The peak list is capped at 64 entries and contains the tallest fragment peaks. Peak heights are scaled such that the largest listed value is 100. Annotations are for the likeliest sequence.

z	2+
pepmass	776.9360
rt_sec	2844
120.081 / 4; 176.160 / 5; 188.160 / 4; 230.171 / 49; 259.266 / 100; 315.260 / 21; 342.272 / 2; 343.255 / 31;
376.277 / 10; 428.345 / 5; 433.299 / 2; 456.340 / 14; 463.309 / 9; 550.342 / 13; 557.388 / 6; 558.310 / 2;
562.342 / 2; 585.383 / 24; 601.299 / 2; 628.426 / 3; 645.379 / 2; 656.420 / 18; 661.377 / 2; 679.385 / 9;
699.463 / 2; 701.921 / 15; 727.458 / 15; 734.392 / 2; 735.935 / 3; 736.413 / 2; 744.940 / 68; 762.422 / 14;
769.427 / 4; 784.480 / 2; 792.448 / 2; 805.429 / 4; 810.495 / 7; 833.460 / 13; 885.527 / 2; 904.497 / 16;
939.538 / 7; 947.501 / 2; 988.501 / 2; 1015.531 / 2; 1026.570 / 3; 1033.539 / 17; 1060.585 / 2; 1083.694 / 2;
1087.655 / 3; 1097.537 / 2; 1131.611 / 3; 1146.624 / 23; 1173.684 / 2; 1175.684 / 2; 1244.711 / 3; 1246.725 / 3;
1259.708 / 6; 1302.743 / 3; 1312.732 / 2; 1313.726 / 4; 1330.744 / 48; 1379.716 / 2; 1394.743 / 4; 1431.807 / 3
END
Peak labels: [(230.17, "cleaved tag"), (315.26, "a1"), (343.26, "b1"), (376.28, "y1"), (428.35, "a2"), (456.34, "b2"), (463.31, "y2"), (550.34, "y3"), (557.39, "a3"), (585.38, "b3"), (628.43, "a4"), (656.42, "b4"), (661.38, "y4-18"), (679.39, "y4"), (699.46, "a5"), (727.46, "b5"), (744.94, "parent-64(2+)"), (762.42, "y5-64"), (810.50, "b6-64"), (833.46, "y6-64"), (904.50, "y7-64"), (939.54, "b7-64"), (1026.57, "b8-64"), (1033.54, "y8-64"), (1097.54, "y8"), (1146.62, "y9-64")]
Top candidate: [TMT6plex]-IIEAAM[Oxidation]ESSK[TMT6plex]
Probability: 0.99
Modified residues: a TMT 6/10/11-plex tag on the N-terminus, oxidation on M6 and a TMT 6/10/11-plex tag on K10 | Molecular formula: C61[13C]8H119N13[15N]2O22S | Monoisotopic mass: 1551.8584 Da | Explained intensity: 61% | Source protein: scyllo-inositol 2-dehydrogenase (NADP(+)) IolW (iolW, O32223) | Protein's organism: Bacillus subtilis | Observed mass: 1551.857 Da | Residues whose order the peaks leave open: none

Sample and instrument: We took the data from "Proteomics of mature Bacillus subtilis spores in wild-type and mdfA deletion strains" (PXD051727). Organism: Bacillus subtilis PY79. Conditions of this sample: strain: PY79; material: mature spores; extract: high pH reversed-phase peptide fraction; fraction: 3. The digestion used trypsin. Spectra from Orbitrap Fusion.